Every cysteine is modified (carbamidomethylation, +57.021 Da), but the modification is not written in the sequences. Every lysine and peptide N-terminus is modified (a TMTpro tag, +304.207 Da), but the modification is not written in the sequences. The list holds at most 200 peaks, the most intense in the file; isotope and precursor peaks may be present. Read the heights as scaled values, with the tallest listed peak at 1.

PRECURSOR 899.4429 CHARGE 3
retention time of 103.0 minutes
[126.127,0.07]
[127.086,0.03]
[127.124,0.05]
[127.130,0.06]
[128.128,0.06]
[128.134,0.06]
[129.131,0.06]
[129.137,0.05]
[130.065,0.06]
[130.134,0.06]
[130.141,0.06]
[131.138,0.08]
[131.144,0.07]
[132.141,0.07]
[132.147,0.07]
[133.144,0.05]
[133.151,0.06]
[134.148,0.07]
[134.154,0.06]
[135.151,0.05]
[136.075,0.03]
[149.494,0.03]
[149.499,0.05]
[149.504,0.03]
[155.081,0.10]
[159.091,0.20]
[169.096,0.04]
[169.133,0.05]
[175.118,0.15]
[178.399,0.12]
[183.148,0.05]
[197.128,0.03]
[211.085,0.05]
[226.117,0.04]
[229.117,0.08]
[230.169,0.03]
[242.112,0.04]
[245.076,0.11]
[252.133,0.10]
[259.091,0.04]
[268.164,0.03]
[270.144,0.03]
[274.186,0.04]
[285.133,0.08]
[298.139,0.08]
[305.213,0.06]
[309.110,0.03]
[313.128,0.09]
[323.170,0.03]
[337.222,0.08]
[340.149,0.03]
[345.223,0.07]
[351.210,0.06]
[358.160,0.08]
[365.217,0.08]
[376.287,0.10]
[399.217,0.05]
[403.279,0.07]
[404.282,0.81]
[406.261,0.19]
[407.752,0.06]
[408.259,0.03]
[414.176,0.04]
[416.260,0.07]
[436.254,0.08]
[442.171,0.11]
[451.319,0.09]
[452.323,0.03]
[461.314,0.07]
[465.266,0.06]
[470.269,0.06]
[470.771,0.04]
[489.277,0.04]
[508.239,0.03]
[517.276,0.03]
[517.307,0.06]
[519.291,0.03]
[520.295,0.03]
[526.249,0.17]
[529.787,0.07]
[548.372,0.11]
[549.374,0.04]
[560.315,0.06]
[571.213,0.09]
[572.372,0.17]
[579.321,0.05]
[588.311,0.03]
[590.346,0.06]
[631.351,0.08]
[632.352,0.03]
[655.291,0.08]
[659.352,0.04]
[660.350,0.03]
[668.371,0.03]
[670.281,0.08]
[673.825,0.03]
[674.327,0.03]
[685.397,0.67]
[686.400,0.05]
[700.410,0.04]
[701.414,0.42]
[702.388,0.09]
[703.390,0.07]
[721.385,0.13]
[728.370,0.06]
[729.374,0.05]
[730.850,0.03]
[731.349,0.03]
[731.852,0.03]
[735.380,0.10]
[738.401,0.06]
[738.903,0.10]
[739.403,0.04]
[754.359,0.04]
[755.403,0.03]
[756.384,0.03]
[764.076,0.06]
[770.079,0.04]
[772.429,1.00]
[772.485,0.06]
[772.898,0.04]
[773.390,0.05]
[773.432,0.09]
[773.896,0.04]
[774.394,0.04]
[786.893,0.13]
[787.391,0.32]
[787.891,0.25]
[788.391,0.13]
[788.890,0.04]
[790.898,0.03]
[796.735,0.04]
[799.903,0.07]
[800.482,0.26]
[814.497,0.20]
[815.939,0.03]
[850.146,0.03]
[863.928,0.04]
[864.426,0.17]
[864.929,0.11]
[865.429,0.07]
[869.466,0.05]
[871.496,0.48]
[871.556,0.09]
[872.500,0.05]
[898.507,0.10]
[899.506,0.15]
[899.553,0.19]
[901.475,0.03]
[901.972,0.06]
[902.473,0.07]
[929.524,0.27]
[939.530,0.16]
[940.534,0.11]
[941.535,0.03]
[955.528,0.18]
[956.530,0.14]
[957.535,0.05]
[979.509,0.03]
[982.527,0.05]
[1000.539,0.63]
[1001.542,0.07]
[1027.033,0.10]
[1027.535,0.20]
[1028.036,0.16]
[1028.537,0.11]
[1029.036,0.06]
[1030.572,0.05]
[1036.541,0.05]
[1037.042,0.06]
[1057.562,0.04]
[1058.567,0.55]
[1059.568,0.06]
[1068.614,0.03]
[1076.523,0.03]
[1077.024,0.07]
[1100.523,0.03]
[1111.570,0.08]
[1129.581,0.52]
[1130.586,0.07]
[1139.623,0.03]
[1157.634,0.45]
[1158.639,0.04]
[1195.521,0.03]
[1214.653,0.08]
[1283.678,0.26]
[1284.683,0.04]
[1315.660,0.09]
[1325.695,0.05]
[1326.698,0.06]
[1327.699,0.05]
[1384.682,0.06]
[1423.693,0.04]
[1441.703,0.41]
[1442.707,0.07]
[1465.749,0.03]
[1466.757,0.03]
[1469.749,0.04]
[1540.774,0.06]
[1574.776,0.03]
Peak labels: y1 (175.118); y2 (274.186); y3 (345.223); y4 (416.260); y5 (517.307); y7 (685.397); y8 (772.429); y9 (871.496); y9 2+ (436.254); y10 (1000.539); y11 (1129.581); y12 (1315.660); b1 (404.282); b3 (572.372); b4 (701.414); b5 (814.497); b6 (929.524); b7 (1058.567); b8 (1157.634); b9 (1214.653); y7-NH3 (668.371); y8-NH3 (755.403); y10-H2O (982.527); y11-H2O (1111.570); y13-H3PO4 (1384.682); y14-H3PO4 (1441.703); y15-H3PO4 (1540.774); b8-H2O (1139.623); b10-H3PO4 (1283.678); b11-H3PO4 (1469.749); a1 (376.287); a7 (1030.572); internal-PA (169.096); internal-LD (229.117); internal-DE (245.076); internal-PAT-H2O (252.133); internal-EE (259.091); internal-PAT (270.144); internal-PAE (298.139); internal-ELD-H2O (340.149); internal-ELD (358.160); internal-PAELD (526.249); internal-PAELDE (655.291); imm(W) (159.091); cleaved tag (305.213); reporter ion (126.127); reporter ion (127.124); reporter ion (127.130); reporter ion (128.128); reporter ion (128.134); reporter ion (129.131); reporter ion (129.137); reporter ion (130.134); reporter ion (130.141); reporter ion (131.138); reporter ion (131.144); reporter ion (132.141); reporter ion (132.147); reporter ion (133.144); reporter ion (133.151); reporter ion (134.148); reporter ion (134.154); reporter ion (135.151); y7 13C (686.400); y9 13C (872.500); y10 13C (1001.542); b7 13C (1059.568); y11 13C (1130.586); b8 13C (1158.639); b10-H3PO4 13C (1284.683); y14-H3PO4 13C (1442.707)
Peptide candidates: {"VPAELDEVGS(ph)WEEVSPATAAVR": "99%"}
Modifications: phosphorylation on S10; Elemental formula: C109[13C]7H184N27[15N]2O42P; Calculated mass: 2695.3067 Da; Mass error: +0.1 ppm; Explained intensity: 55%; Backbone bonds with an ion: 19 of 21; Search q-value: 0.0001; Organism: Homo sapiens; Neutral mass: 2695.307 Da; Order not shown by the fragments: P2-A3, P16-A17

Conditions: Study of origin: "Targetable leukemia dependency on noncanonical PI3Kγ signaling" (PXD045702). organism=Homo sapiens. Recorded for this sample: extract: phosphopeptide enrichment (Fe-NTA). Cleaved with trypsin. The measurements used Orbitrap Fusion Lumos as the mass spectrometer and HCD for fragmentation.